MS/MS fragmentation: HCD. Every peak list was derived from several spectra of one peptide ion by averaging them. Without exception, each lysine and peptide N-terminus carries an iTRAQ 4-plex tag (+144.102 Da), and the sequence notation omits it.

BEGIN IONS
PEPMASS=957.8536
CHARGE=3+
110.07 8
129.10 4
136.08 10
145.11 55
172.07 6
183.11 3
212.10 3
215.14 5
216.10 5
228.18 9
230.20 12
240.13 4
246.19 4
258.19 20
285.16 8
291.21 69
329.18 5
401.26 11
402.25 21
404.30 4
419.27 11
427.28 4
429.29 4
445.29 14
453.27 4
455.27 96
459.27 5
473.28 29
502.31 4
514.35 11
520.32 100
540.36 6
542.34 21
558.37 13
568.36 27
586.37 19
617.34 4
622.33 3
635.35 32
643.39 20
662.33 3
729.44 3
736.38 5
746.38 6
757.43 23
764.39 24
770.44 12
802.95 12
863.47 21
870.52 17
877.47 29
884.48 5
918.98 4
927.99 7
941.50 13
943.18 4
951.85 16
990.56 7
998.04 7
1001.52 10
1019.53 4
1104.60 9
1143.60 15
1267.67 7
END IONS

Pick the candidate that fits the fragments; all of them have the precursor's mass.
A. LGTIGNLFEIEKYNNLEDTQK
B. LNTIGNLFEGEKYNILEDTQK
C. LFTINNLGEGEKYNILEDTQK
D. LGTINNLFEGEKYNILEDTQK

Option B.

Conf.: 99%
Matched peaks: 291.21 y1; 419.27 y2; 520.32 y3; 635.35 y4; 764.39 y5; 877.47 y6; 990.56 y7; 1104.60 y8; 1267.67 y9; 770.44 y10++; 863.47 y12++; 927.99 y13++; 1001.52 y14++; 1143.60 y17++; 258.19 b1; 473.28 b3; 586.37 b4; 643.39 b5; 757.43 b6; 870.52 b7; 802.95 b12++; 884.48 b13++; 941.50 b14++; 998.04 b15++; 401.26 y2-H2O; 402.25 y2-NH3; 502.31 y3-H2O; 617.34 y4-H2O; 746.38 y5-H2O; 918.98 y13-H2O++; 455.27 b3-H2O; 568.36 b4-H2O; 230.20 a1; 445.29 a3; 558.37 a4; 729.44 a6; 951.85 prec-H2O+++; 172.07 internal GN; 215.14 internal TI; 216.10 internal NT; 285.16 internal IGN; 329.18 internal NTI; 459.27 internal GEK; 622.33 internal GEKY; 136.08 imm. Y; 145.11 whole tag